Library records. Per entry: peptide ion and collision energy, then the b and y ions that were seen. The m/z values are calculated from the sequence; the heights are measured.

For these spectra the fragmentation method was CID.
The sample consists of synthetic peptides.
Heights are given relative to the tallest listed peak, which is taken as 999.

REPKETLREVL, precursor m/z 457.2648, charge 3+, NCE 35
132.102	33	y1+
231.170	25	y2+
256.153	39	b4++
286.151	579	b2+
315.203	6	y5++
320.674	201	b5++
360.213	15	y3+
365.727	49	y6++
371.198	152	b6++
383.204	98	b3+
427.740	37	b7++
430.248	30	y7++
494.295	28	y8++
505.791	61	b8++
511.299	363	b4+
516.314	104	y4+
542.822	829	y9++
570.312	225	b9++
607.343	17	y10++
619.846	999	b10++
629.398	241	y5+
640.341	38	b5+
730.446	319	y6+
741.389	9	b6+
854.473	4	b7+
859.488	118	y7+
1084.636	1	y9+

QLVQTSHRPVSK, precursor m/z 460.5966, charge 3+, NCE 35
147.113	66	y1+
167.110	10	y3++
234.145	10	y2+
242.150	104	b2+
293.687	77	y5++
333.213	29	y3+
341.218	184	b3+
362.217	137	y6++
405.733	288	y7++
430.266	235	y4+
456.257	588	y8++
469.277	19	b4+
475.762	36	b8++
520.286	999	y9++
524.288	20	b9++
569.820	701	y10++
570.325	618	b5+
586.367	56	y5+
617.339	444	b11++
626.362	182	y11++
657.357	13	b6+
723.426	34	y6+
810.458	3	y7+
911.506	2	y8+
950.517	3	b8+

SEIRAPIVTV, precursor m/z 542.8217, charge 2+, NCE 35
217.082	16	b2+
219.134	232	y2+
279.156	1	b5++
318.202	38	y3+
330.166	6	b3+
378.242	2	y7++
384.224	8	b7++
431.286	3	y4+
433.758	70	b8++
434.784	17	y8++
484.282	999	b9++
486.267	31	b4+
499.306	6	y9++
528.339	38	y5+
557.304	37	b5+
599.376	21	y6+
654.357	4	b6+
755.477	16	y7+
767.441	133	b7+
866.509	559	b8+
868.561	50	y8+
967.557	33	b9+

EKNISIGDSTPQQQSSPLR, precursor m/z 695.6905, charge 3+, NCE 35
243.140	3	b4++
258.145	16	b2+
280.164	2	y5++
288.203	5	y2+
343.198	15	b6++
344.193	6	y6++
372.188	14	b3+
385.256	124	y3+
408.222	19	y7++
429.222	6	b8++
472.251	153	y8++
472.288	153	y4+
485.272	36	b4+
520.778	999	y9++
523.262	27	b10++
559.320	270	y5+
571.302	143	y10++
571.788	143	b11++
614.818	81	y11++
635.817	37	b12++
672.331	35	y12++
685.388	141	b6+
687.378	193	y6+
700.842	7	y13++
742.409	31	b7+
757.384	140	y14++
763.876	95	b14++
800.900	207	y15++
807.392	61	b15++
815.437	163	y7+
850.908	57	b16++
857.436	109	b8+
857.442	109	y16++
914.463	39	y17++
943.496	37	y8+
944.468	46	b9+
955.976	32	b18++
978.511	12	y18++
1040.548	292	y9+
1045.516	221	b10+
1141.596	19	y10+
1142.569	7	b11+
1228.628	6	y11+
1270.627	19	b12+
1398.686	12	b13+
1526.745	1	b14+

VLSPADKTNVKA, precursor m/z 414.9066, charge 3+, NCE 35
159.113	1	y3++
213.160	193	b2+
216.134	1	y4++
218.150	3	y2+
266.658	2	y5++
300.192	49	b3+
317.218	2	y3+
330.706	8	y6++
388.219	4	y7++
397.245	12	b4+
423.738	20	y8++
431.261	2	y4+
463.751	3	b9++
468.282	1	b5+
472.264	258	y9++
513.285	6	b10++
515.780	999	y10++
532.309	4	y5+
572.322	82	y11++
577.332	8	b11++
583.309	2	b6+
660.404	2	y6+
711.404	1	b7+
775.431	2	y7+
846.468	1	y8+
926.494	1	b9+
943.521	1	y9+

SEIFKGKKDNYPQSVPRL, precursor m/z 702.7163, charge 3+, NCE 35
217.082	77	b2+
286.182	28	y5++
288.203	33	y2+
303.168	3	b5++
330.166	153	b3+
350.211	12	y6++
385.256	229	y3+
398.737	212	y7++
477.234	76	b4+
480.269	23	y8++
484.324	107	y4+
517.287	56	b9++
571.356	472	y5+
574.309	87	b10++
594.804	90	y10++
605.329	46	b5+
655.841	410	b11++
658.852	462	y11++
662.351	179	b6+
699.415	3	y6+
722.899	84	y12++
751.410	394	y13++
768.396	117	b13++
790.446	51	b7+
796.468	999	y7+
815.457	100	y14++
861.446	172	b15++
888.991	250	y15++
918.541	74	b8+
945.533	107	y16++
959.531	64	y8+
1033.568	31	b9+
1073.574	110	y9+
1147.611	31	b10+
1188.601	62	y10+
1310.674	98	b11+
1316.696	11	y11+

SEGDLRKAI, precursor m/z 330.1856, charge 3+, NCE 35
132.102	4	y1+
166.121	1	y3++
203.139	4	y2+
217.082	161	b2+
244.171	7	y4++
274.103	8	b3+
300.713	999	y5++
331.234	1	y3+
358.227	7	y6++
386.737	908	y7++
389.130	186	b4+
429.227	9	b8++
451.259	96	y8++
487.335	9	y4+
502.214	1	b5+
600.419	1	y5+
772.468	1	y7+

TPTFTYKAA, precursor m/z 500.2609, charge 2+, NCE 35
161.092	62	y2+
199.108	135	b2+
277.153	4	y5++
289.187	31	y3+
300.155	40	b3+
401.211	111	y7++
420.219	47	b7++
447.224	308	b4+
449.737	456	y8++
452.250	88	y4+
455.737	999	b8++
548.271	49	b5+
553.298	305	y5+
700.366	154	y6+
711.335	50	b6+
801.414	205	y7+
839.430	156	b7+
898.467	20	y8+
910.467	29	b8+

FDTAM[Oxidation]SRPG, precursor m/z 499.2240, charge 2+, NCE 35
173.092	495	y2+
263.103	410	b2+
282.134	59	y5++
317.652	41	y6++
329.193	140	y3+
364.150	180	b3+
368.176	356	y7++
413.182	199	b7++
416.225	592	y4+
425.690	56	y8++
435.187	100	b4+
461.708	281	b8++
563.261	753	y5+
582.223	146	b5+
634.298	434	y6+
669.255	44	b6+
735.345	777	y7+
825.356	999	b7+
850.372	114	y8+
922.409	1	b8+